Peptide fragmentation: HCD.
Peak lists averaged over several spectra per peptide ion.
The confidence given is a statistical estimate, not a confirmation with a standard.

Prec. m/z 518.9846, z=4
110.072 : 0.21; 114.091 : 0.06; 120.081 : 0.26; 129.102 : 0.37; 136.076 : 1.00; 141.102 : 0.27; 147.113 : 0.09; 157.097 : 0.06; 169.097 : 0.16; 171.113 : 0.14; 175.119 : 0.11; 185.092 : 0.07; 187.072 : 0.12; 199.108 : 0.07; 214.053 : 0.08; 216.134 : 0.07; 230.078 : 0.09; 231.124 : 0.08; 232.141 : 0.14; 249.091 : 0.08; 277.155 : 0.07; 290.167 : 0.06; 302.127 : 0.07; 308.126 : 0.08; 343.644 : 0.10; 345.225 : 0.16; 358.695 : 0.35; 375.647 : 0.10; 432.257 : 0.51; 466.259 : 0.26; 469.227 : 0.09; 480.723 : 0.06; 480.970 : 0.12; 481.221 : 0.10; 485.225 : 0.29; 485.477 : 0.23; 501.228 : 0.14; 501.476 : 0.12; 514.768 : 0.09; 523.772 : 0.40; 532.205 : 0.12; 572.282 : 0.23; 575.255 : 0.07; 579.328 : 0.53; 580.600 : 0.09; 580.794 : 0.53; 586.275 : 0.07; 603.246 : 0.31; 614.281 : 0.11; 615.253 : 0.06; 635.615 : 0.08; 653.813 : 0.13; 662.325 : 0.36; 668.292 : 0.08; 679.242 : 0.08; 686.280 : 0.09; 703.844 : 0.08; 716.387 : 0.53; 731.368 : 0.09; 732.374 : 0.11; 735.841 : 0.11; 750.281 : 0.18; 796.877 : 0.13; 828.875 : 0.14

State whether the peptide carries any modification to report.
Yes, it bears oxidation on M4 and oxidation on M7.

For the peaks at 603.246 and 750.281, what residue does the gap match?
That is a gap of 147.035, so it matches methionine (M) with oxidation (residue mass 147.035).

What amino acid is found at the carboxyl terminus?
R (arginine).

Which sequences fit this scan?
APTM[Oxidation]GEM[Oxidation]YNDSKHFSIGR
Chance of being right: 0.99

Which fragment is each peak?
[(110.072, "imm. H"), (120.081, "imm. F"), (136.076, "imm. Y"), (141.102, "a2"), (169.097, "b2"), (171.113, "int(IG)"), (175.119, "y1"), (187.072, "int(GE)"), (199.108, "int(PT)"), (216.134, "int(SK)"), (230.078, "int(ND)"), (232.141, "y2"), (249.091, "int(TM[Oxidation])"), (290.167, "y5++"), (345.225, "y3"), (358.695, "y6++"), (432.257, "y4"), (466.259, "y8++"), (501.228, "y17++++"), (501.476, "y17++++ 13C"), (514.768, "y9-H2O++"), (523.772, "y9++"), (532.205, "int(PTM[Oxidation]GE)"), (572.282, "y10-NH3++"), (575.255, "a6"), (579.328, "y5"), (580.794, "y10++"), (603.246, "b6"), (635.615, "y16+++"), (653.813, "y11-NH3++"), (662.325, "y11++"), (679.242, "int(PTM[Oxidation]GEM[Oxidation])"), (686.280, "b7-CH4SO"), (703.844, "y12-CH4SO++"), (716.387, "y6"), (735.841, "y12++"), (750.281, "b7"), (796.877, "y14-CH4SO++"), (828.875, "y14++")]